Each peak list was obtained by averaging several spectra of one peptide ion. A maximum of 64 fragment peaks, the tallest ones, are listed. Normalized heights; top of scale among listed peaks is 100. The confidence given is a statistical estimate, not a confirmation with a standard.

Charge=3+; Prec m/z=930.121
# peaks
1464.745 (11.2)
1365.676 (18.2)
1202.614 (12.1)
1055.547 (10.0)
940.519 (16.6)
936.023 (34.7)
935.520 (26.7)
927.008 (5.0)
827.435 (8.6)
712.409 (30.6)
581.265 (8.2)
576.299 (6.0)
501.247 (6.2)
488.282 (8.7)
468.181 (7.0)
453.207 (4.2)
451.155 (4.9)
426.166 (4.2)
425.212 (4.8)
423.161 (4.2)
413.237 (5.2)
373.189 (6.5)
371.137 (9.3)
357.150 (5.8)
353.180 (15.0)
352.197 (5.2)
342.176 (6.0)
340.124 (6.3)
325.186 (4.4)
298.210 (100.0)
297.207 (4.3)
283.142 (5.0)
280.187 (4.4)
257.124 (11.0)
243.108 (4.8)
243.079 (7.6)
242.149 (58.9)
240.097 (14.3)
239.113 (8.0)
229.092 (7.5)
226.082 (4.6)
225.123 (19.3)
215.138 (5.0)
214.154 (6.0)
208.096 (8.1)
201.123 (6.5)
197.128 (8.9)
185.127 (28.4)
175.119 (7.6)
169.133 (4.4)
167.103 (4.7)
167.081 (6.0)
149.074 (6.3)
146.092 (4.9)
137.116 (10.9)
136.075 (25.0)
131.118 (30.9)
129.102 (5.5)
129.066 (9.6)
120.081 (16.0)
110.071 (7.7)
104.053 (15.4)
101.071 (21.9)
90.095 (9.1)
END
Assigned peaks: 242.149 = b2 +LQ, 373.189 = b3 +M, 501.247 = b4 +Q, 225.123 = b2-NH3, 214.154 = a2, 101.071 = imm(Q), 104.053 = imm(M), 120.081 = imm(F), 136.075 = imm(Y)
Sequence: LQMQQLQQNNIVYF[Deamidated]DLDK[Deamidated]YDIR[Deamidated]
ID confidence: 35%
Other possibilities: LQMQQLQQNN[Deamidated]IVYF[Deamidated]DLDK[Deamidated]YDIR (5%); LQMQQLQQN[Deamidated]NIVYF[Deamidated]DLDK[Deamidated]YDIR (5%)
The peaks do not settle the modification site.

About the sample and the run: The sample material stems from Escherichia coli. How were the ions fragmented? By HCD.